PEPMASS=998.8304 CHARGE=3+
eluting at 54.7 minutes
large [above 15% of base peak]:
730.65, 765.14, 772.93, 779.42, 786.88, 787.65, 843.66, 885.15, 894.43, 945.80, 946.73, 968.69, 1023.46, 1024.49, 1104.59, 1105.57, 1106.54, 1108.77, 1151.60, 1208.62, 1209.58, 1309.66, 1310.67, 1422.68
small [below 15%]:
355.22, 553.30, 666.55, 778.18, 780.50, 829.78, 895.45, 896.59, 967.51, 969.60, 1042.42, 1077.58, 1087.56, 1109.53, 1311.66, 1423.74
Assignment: TGTYRQ(+0.98)LFHPEQLITGKEDAANNYAR (85%)
Mods: deamidation on Q6
Elemental formula: C131H200N38O43
Calculated monoisotopic mass: 2993.4631 Da
Precursor error: +2.1 ppm
Backbone bonds with an ion: 10 of 25
Order not shown by the fragments: T1-H9, P10-E11, A20-R26
Fragment assignments:
553.30	b9^2
666.55	b11^2
730.65	b12^2
779.42	y7
780.50	y7 M+1
786.88	b13^2
843.66	b14^2
885.15	b15-H2O^2
894.43	y8
895.45	y8 M+1
945.80	y17^2
1023.46	y9
1077.58	a9
1087.56	y19^2 or b9-H2O
1105.57	b9
1106.54	b9 M+1
1108.77	b19^2
1151.60	y10
1208.62	y11
1209.58	y11 M+1
1309.66	y12
1310.67	y12 M+1
1422.68	y13
1423.74	y13 M+1

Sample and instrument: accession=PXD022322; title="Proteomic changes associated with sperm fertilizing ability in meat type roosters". Species sampled: Gallus gallus. Peptides were produced with trypsin as the protease. MS used: LTQ Orbitrap Velos. Low-resolution MS/MS; allow 0.5 m/z on fragment masses.